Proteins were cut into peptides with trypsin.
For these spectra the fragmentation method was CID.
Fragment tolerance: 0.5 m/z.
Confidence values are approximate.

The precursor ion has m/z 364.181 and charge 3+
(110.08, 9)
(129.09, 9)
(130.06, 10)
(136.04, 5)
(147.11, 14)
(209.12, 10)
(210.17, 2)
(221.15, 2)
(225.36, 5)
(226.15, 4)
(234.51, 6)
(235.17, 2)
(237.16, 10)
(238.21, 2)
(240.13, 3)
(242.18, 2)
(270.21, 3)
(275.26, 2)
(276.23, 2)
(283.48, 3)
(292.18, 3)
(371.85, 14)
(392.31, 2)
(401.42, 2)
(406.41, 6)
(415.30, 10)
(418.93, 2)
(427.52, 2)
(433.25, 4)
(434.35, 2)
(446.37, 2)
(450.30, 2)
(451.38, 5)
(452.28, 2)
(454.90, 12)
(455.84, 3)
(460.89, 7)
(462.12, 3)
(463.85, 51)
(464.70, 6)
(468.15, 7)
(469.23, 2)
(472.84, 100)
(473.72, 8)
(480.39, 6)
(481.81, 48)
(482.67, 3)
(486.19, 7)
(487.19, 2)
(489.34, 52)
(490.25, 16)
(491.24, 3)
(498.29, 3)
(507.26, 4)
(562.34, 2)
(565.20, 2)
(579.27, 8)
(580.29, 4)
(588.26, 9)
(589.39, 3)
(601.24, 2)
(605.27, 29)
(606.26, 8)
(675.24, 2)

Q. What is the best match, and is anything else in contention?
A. {"RIGYDHSDK": "very strong"}

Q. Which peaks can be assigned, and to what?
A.
y1	147.11
y4	486.19
y5	601.24
b2	270.21
b5	605.27
b6^2+	371.85
b7^2+	415.30
b8^2+	472.84
y1-NH3	130.06
b5-NH3	588.26
b8-H2O^2+	463.85
a1 or y1-H2O	129.09
immonium H	110.08
immonium Y	136.04
y4 iso1	487.19
b5-NH3 iso1	589.39
b5 iso1	606.26

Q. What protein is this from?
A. S-adenosylmethionine synthase (metK, Q6MPK2, Bdellovibrio bacteriovorus), residues 75 to 83.

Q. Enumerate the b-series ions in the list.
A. b2, b5, b6, b7 and b8.

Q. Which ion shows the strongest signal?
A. m/z 472.84: b8^2+, the first 8 residues (RIGYDHSD), charge 2+.

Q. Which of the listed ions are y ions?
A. y1, y4 and y5.